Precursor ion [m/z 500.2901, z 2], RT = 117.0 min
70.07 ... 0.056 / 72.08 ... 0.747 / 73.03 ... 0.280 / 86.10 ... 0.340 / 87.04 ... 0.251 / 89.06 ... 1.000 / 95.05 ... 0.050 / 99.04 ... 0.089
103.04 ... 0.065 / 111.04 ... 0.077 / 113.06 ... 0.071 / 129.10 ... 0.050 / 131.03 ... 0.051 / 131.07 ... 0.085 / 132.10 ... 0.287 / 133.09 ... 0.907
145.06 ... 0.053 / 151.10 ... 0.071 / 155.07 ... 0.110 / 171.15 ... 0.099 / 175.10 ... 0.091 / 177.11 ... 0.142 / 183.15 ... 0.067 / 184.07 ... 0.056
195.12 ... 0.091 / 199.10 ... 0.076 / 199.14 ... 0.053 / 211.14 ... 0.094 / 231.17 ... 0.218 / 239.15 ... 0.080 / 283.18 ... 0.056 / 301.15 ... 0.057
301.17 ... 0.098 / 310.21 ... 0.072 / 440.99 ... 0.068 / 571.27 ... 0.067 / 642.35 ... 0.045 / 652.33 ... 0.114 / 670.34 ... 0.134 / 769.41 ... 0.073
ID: GSESPIVVVL
Conf.: near certain
Formula: C45H78N10O15
Precursor error: +0.8 ppm
Bond coverage: 5 of 9
Measured neutral mass: 998.566 Da
Fragment assignments:
immonium P: 70.07
immonium V: 72.08
immonium L/I: 86.10
y1: 132.10
b2: 145.06
y2: 231.17
internal PIV: 310.21
b6: 571.27
a7: 642.35
b7-H2O: 652.33
b7: 670.34
b8: 769.41

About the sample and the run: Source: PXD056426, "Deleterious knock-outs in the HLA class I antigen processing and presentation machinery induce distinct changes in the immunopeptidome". Taxonomy: Homo sapiens. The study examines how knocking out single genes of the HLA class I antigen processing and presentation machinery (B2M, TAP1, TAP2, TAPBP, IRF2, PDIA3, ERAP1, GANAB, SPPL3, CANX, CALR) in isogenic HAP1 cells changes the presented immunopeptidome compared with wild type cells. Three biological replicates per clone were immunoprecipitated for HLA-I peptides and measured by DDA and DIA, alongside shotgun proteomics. Sample details: strain: HAP1; material: cultured cells; extract: HLA class I immunopeptides (W6/32 immunoprecipitation). The workflow contained no protease digestion step. Fragmentation was carried out by HCD, with Q Exactive HF as the instrument.